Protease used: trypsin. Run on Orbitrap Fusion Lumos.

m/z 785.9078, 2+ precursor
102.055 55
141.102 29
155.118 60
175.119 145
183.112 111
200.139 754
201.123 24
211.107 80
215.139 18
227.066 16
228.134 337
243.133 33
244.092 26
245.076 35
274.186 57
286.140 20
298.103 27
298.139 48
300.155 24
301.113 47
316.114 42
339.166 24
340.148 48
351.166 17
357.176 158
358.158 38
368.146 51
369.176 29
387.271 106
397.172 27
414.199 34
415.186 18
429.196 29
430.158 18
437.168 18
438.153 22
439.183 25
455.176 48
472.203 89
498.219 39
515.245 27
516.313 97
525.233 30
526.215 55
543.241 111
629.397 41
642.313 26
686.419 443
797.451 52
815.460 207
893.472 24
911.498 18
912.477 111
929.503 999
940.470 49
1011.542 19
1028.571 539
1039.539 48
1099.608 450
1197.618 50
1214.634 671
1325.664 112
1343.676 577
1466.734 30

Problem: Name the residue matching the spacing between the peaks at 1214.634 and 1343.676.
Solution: The spacing comes out at 129.042. That corresponds to glutamate (E), residue mass 129.043.

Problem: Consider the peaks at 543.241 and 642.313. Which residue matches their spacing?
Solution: The residue matching the gap of 99.072 is valine (V), residue mass 99.068.

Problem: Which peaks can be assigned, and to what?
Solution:
ion	m/z
immonium E	102.06
y1	175.12
a2	200.14
b2-NH3	211.11
int LE-CO	215.14
int ED-H2O	227.07
b2	228.13
int LE	243.13
int NE	244.09
int ED	245.08
y2	274.19
int DAV	286.14
int EDA-H2O	298.10
int EGL	300.16
int NEG	301.11
int EDA	316.11
b3-H2O	339.17
b3-NH3	340.15
b3	357.18
int LED	358.16
y3	387.27
int AVNE	414.20
int LEDA	429.20
b4-NH3	455.18
b4	472.20
a5	515.25
y4	516.31
b5-H2O	525.23
b5-NH3	526.22
b5	543.24
y5	629.40
b6	642.31
y6	686.42
y7-H2O	797.45
y7	815.46
y8-H2O	911.50
y8-NH3	912.48
y8	929.50
y9-NH3	1011.54
y9	1028.57
y10	1099.61
y11-NH3	1197.62
y11	1214.63
y12-H2O	1325.66
y12	1343.68

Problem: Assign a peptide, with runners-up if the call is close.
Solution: NLEDAVNEGLEIVR
Confidence: confident
Also possible: -

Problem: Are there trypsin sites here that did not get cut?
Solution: None were missed.

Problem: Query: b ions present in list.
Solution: b2, b3, b4, b5 and b6.